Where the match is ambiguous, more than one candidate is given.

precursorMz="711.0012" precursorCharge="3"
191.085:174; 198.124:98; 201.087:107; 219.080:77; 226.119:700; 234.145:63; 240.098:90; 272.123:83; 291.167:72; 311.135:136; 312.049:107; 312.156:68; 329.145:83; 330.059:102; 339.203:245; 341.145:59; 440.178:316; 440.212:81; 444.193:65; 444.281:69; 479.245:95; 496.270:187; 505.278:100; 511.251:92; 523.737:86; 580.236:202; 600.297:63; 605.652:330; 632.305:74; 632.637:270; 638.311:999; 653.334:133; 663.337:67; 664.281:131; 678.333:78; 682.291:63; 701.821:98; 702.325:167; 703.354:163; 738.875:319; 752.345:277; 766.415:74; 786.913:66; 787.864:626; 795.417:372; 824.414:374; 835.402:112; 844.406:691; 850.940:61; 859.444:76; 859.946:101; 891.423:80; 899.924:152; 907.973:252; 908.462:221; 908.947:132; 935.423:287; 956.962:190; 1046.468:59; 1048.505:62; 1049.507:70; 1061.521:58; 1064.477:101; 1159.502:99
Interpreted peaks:
234.15 → y2 +SK
291.17 → y3 +G
479.25 → y5 +ST
824.41 → y8 +PTF
1159.50 → y11 +PAS(ph)
701.82 → y13 2+ +SR
752.35 → y14 2+ +T
787.86 → y15 2+ +A
844.41 → y16 2+ +L
956.96 → y18 2+ +PQ
638.31 → y18 3+
219.08 → b2 +MS
444.19 → b4 +PQ
1061.52 → y11-H3PO4
703.35 → y14-H3PO4 2+
738.88 → y15-H3PO4 2+
795.42 → y16-H3PO4 2+
835.40 → y16-H2O 2+
859.44 → y17-H3PO4 2+
899.92 → y17-NH3 2+
907.97 → y18-H3PO4 2+
191.09 → a2
198.12 → int(PQ-CO)
226.12 → int(PQ)
339.20 → int(PQL)
702.33 → y13 2+ iso1
859.95 → y17-H3PO4 2+ iso1
908.46 → y18-H3PO4 2+ iso1
Candidates, best first: {"MSPQLATSRPAS(ph)PTFSTGSK": "95%"}
Calculated monoisotopic mass: 2129.9817 Da
Error: +0.0 ppm
Observed mass: 2129.982 Da
Order not shown by the fragments: M1-S2, P3-Q4, S8-R9, P10-S12, P13-F15, S16-T17, S19-K20

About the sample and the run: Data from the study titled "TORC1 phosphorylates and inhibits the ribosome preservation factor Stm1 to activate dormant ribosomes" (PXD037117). Species in the dataset: Saccharomyces cerevisiae and Homo sapiens. The sample: extract: phosphopeptides (Fe(III)-IMAC enrichment). The instrument was Orbitrap Fusion Lumos.